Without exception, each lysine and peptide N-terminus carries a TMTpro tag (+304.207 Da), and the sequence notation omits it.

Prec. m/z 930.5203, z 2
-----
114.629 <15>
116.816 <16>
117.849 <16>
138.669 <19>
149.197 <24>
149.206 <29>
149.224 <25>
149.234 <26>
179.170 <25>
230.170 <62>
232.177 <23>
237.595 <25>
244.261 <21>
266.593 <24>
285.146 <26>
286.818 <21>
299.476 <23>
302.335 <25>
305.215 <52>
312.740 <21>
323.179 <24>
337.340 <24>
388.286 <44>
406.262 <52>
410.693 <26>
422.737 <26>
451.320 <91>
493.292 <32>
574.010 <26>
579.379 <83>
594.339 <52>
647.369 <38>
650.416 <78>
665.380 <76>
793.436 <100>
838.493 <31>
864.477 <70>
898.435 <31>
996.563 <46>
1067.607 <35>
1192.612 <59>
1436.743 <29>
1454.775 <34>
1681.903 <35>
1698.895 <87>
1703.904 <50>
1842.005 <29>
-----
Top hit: TSTAQAGTSTAQK (firm, 99%)
Modifications: only the fixed ones; Formula: C65[13C]14H136N18[15N]4O28; Monoisotopic mass: 1859.0246 Da; Share of listed intensity explained: 51%; Bonds covered: 10 of 12; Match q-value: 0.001
Marked peaks:
cleaved tag 305.215
b_1 406.262
y_1 451.320
b_2 493.292
y_2 579.379
b_3 594.339
b_4-18 647.369
y_3 650.416
b_4 665.380
b_5 793.436
y_5 838.493
b_6 864.477
y_7 996.563
y_8 1067.607
b_10-18 1192.612
y_12 1454.775

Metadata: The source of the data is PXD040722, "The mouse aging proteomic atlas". The origin of the sample is Mus musculus. Conditions of this sample: strain: C57BL/6J; genotype: wild type; mixed in run: ages 6, 15, 24 and 30 months. Proteins were digested with trypsin. Mass spectrometer used: Orbitrap Fusion Lumos.